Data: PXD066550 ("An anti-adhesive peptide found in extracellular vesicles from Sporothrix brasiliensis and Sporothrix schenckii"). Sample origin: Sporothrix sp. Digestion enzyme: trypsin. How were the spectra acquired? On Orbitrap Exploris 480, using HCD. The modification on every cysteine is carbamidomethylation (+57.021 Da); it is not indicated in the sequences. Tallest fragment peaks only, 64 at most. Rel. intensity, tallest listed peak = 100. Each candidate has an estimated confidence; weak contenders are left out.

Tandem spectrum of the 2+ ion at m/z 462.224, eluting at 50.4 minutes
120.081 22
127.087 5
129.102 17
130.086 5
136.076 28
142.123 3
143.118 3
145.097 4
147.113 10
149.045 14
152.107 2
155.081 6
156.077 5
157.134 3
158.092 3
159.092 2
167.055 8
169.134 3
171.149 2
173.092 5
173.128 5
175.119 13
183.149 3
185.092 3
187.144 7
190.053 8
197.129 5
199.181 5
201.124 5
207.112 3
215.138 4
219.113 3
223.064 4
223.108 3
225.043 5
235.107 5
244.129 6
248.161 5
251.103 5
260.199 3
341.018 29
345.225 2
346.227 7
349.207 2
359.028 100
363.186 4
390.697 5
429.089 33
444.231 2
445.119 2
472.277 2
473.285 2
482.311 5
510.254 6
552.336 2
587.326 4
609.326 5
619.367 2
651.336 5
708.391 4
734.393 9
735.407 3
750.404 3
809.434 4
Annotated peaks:
175.119,y1 +R
473.285,y4 +ALN
587.326,y5 +N
734.393,y6 +F
190.053,b1 +(ac)-M(ox)
158.092,y1-NH3
120.081,imm F
Possible identities:
- (ac)-M(ox)FNALNR (fairly confident, 90%)
Formula: C39H62N12O12S
Theoretical neutral mass: 922.4331 Da
Share of listed intensity explained: 13%
Precursor neutral mass: 922.433 Da
Stretches of unproven order: A4-N6
Likely also present: LTVVFSEK, charge 2, m/z 461.77; its peaks: y1 147.113, b2 215.138, y3 363.186, y4 510.254, y5 609.326, y6 708.391